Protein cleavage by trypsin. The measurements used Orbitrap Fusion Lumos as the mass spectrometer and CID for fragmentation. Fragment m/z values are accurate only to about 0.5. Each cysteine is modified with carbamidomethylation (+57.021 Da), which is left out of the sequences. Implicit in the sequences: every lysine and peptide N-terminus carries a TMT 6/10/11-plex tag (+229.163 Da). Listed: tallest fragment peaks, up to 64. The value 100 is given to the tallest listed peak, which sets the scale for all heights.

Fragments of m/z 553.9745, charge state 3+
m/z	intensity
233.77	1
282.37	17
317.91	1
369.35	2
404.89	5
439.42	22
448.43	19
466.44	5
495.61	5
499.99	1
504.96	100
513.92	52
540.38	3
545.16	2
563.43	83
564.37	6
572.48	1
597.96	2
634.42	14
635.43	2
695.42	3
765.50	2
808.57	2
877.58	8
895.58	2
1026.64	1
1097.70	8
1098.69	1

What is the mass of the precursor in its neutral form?
Applying (m/z − 1.00728) × 3 yields 1658.902 Da.

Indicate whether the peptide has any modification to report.
No modifications to list.

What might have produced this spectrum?
APPAELSMAPPPPR, probability 99%

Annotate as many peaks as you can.
  282.37 y5++
  369.35 y3
  404.89 b6++
  439.42 b7-H2O++
  448.43 b7++ or y4-H2O
  466.44 y4
  504.96 b8-H2O++
  513.92 b8++
  540.38 b9-H2O++
  563.43 y5
  564.37 y5 13C
  597.96 b10++
  634.42 y6
  635.43 y6 13C
  695.42 b5
  765.50 y7
  808.57 b6
  877.58 b7-H2O
  895.58 b7
  1026.64 b8
  1097.70 b9
  1098.69 b9 13C